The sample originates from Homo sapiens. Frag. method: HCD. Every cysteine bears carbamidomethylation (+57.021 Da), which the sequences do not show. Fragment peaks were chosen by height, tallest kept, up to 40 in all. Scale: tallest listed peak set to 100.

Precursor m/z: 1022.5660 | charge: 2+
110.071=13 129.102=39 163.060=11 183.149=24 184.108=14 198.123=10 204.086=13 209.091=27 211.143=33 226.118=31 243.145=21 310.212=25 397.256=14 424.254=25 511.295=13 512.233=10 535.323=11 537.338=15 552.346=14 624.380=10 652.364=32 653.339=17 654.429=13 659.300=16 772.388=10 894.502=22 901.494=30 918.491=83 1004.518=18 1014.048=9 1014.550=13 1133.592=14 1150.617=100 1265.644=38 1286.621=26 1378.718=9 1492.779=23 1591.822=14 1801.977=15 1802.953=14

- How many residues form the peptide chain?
  18 residues long.

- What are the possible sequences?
  * NKPIVNIDPQTAELNHLK - very likely

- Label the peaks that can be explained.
  397.256 y3 | 511.295 y4 | 624.380 y5 | 1150.617 y10 | 1265.644 y11 | 1378.718 y12 | 1492.779 y13 | 1591.822 y14 | 1801.977 y16 | 901.494 y16++ | 243.145 b2 | 552.346 b5 | 894.502 b8 | 129.102 y1-H2O | 1133.592 y10-NH3 | 226.118 b2-NH3 | 535.323 b5-NH3 | 1014.048 prec-NH3++ | 183.149 internal PI-CO | 211.143 internal PI | 310.212 internal PIV | 424.254 internal PIVN | 537.338 internal PIVNI | 652.364 internal PIVNID | 110.071 H immonium | 1014.550 prec-NH3++ isotope

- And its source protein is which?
  Chromosome-associated kinesin KIF4A (KIF4A, O95239), residues 338 to 355.

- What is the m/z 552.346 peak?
  For m/z 552.346, the assignment is b5: the first 5 residues (NKPIV), charge 1+.

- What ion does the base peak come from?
  m/z 1150.617, ion y10, the last 10 residues (PQTAELNHLK), charge 1+.

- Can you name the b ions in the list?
  b2, b5 and b8.